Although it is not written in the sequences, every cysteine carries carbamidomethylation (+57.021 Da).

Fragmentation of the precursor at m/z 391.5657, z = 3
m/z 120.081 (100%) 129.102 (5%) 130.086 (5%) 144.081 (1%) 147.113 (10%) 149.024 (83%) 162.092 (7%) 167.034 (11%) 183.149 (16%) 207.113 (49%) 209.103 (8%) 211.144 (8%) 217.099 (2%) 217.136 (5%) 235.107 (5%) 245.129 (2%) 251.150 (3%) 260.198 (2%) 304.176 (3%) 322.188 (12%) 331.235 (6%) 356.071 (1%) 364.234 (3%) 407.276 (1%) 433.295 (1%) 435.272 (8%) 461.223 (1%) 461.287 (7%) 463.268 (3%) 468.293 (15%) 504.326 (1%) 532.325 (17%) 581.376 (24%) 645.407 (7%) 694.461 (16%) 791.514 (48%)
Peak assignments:
y1 +K: 147.113
y2 +I: 260.198
y3 +A: 331.235
y4 +H: 468.293
y5 +I: 581.376
y6 +I: 694.461
y7 +P: 791.514
b2 +FS: 235.107
y1-H2O: 129.102
y1-NH3: 130.086
y8-NH3 2+: 461.287
b2-H2O: 217.099
b4-H2O: 461.223
a2: 207.113
internal PI-CO: 183.149
internal HA: 209.103
internal PI: 211.144
internal FP: 245.129
internal IH: 251.150
internal IHA: 322.188
internal IIH: 364.234
internal IIHA: 435.272
internal PIIHA: 532.325
internal PIIHAI: 645.407
imm. F: 120.081
Top hit: FSFPIIHAIK - very strong
Elemental formula: C59H89N13O12
Calculated mass: 1171.6754 Da
Precursor error: -0.1 ppm
Protein match: Geranylgeranyl pyrophosphate synthase (LOC113500426, A0A7E5W8L1)
Residues: 218-227

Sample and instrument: The study's record names Spodoptera frugiperda and Trichoplusia ni. Sample conditions: strain: High Five; material: cells; extract: tryptic peptides, high pH reversed-phase prefractionated; method: MaxQuant Andromeda peak list, HCD FTMS. The protease here was trypsin. The software merged each recognised isotope cluster into one peak at charge 1.